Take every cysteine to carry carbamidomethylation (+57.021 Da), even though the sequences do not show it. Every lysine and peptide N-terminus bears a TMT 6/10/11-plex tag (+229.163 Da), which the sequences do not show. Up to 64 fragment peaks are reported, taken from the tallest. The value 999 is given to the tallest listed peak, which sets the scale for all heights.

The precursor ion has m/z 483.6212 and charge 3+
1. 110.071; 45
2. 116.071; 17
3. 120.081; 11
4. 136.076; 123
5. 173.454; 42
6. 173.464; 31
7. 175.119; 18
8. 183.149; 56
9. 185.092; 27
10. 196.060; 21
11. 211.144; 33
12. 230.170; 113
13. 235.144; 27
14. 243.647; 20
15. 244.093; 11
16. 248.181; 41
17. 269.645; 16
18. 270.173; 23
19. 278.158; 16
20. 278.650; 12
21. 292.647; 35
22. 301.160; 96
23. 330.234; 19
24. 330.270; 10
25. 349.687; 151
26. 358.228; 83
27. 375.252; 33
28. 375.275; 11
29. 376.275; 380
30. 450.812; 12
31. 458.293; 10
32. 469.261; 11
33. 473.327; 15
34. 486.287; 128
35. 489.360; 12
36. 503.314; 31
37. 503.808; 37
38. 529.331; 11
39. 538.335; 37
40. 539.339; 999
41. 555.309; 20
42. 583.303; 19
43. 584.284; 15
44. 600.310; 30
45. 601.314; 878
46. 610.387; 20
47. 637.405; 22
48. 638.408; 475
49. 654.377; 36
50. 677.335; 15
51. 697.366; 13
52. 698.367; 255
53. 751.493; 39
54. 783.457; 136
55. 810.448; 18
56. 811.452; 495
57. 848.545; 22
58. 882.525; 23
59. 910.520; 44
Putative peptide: QQDPLVYK - high
Modified residues: only the fixed ones; Error: -1.6 ppm; Share of listed intensity explained: 81%; Cleavages seen: 7 of 7; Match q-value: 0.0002; Protein match: Long-chain-fatty-acid--CoA ligase ACSBG2 (ACSBG2, Q5FVE4); Residues: 598-605; Organism: Homo sapiens; Observed mass: 1447.842 Da; Order not fixed by the main ion series: none
Peaks accounted for:
ion	m/z
y_1 +K	376.275
y_2 +Y	539.339
y_2^2	270.173
y_3 +V	638.408
y_4 +L	751.493
y_5 +P	848.545
b_1 +Q	358.228
b_2 +Q	486.287
b_3 +D	601.314
b_4 +P	698.367
b_5 +L	811.452
b_6 +V	910.520
b_2-NH3	469.261
b_3-H2O	583.303
b_3-NH3	584.284
a_1	330.234
a_2	458.293
a_5	783.457
a_6	882.525
int. PL-CO	183.149
int. PL	211.144
int. QD	244.093
immonium Y	136.076
cleaved tag	230.170

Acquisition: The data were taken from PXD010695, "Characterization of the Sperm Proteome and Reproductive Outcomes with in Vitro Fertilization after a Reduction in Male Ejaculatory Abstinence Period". Organism of origin: Homo sapiens. The sample: material: sperm from semen; clinical group: normal. Peptides were produced with trypsin as the protease. Instrument: Orbitrap Fusion; fragmentation: HCD.